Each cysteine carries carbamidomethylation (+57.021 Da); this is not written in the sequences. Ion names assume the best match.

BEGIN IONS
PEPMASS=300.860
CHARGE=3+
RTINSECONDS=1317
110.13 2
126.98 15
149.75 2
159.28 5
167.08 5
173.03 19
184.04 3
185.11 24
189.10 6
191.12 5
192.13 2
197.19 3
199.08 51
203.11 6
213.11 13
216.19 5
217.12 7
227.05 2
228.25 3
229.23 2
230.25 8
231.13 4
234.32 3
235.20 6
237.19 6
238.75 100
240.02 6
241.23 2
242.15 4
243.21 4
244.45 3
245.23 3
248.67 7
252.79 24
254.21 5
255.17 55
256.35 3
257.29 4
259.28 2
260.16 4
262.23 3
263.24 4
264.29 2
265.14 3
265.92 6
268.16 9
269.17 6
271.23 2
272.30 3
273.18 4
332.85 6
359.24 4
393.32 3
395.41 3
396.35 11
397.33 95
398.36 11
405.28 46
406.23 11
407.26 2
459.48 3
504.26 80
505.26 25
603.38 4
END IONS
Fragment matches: 185.11 [y1 +R[Label:13C(6)15N(4)]]; 397.33 [y3 +VI]; 199.08 [y3++]; 268.16 [y7+++]; 237.19 [b2 +VH]; 405.28 [b4 +PA]; 504.26 [b5 +V]; 252.79 [b5++]; 603.38 [b6 +V]; 110.13 [H immonium]; 398.36 [y3 13C]; 406.23 [b4 13C]; 505.26 [b5 13C]
Shortlist: {"VHPAVVIR[Label:13C(6)15N(4)]": "fairly high"}
Calculated monoisotopic mass: 899.5580 Da; Share of listed intensity explained: 50%; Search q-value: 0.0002; Source protein: Large ribosomal subunit protein uL14 (RPL23, P62829); Protein positions: 76-83; Stretches of unproven order: P3-A4

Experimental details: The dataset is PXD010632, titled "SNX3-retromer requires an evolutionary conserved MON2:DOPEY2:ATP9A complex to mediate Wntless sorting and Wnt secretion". The biological material was derived from Homo sapiens. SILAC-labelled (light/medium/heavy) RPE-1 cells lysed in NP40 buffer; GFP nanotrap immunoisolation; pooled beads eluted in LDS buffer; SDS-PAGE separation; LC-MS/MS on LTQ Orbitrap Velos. Sample conditions: strain: RPE-1; material: cell lysate; extract: GFP nanotrap immunoprecipitation; silac channels: GFP (light), GFP-SNX3 (medium), GFP-SNX12 (heavy). Digest: trypsin. Run on LTQ Orbitrap Velos, fragmented with CID. Expect fragment mass errors of up to 0.5 m/z.